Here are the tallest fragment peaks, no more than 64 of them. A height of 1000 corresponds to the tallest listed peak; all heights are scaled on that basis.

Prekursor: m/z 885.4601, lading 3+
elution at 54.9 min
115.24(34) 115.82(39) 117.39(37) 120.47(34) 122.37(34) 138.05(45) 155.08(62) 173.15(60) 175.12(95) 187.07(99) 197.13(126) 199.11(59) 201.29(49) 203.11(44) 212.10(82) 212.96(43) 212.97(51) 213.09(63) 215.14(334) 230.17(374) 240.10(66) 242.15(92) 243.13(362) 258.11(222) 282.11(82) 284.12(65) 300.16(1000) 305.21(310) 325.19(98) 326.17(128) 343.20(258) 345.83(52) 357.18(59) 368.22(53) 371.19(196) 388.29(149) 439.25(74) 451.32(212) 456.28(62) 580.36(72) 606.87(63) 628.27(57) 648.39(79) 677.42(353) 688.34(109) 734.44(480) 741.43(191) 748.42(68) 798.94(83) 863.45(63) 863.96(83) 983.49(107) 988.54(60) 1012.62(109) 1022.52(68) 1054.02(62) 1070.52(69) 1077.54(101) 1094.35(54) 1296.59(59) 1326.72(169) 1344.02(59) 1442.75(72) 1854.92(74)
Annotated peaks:
y_1 451.32
y_2 580.36
y_3 677.42
y_4 734.44
y_6^2+ 648.39
y_8^2+ 741.43
y_9^2+ 798.94
b_2 243.13
b_3 300.16
b_4 371.19
y_15-17^2+ 1077.54
a_2 215.14
a_4 343.20
int GP 155.08
int EG 187.07
int EGA-18 240.10
int GAL 242.15
int EGA 258.11
int GPE 284.12
int LGAD 357.18
int GEEK(tmtpro) 748.42
cleaved tag 305.21
Suggested sequence: LEGALGADTTEDGEEK(tmtpro)GPEK(tmtpro), probability 99%
Chemical formula: C100[13C]14H186N24[15N]4O43
Calculated mass: 2653.3580 Da
Error: +0.2 ppm
Bonds covered: 10 of 19
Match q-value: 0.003
Protein's organism: Mus musculus
Order taken from the database: L1-E2, L5-E11, G13-E14, E15-K16

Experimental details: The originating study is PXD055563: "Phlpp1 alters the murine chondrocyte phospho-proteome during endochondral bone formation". The sample was prepared from Mus musculus. The sample: material: chondrocytes; extract: total protein (unenriched); fraction: 08. Peptides were produced with trypsin as the protease. Instrument used: Orbitrap Fusion Lumos.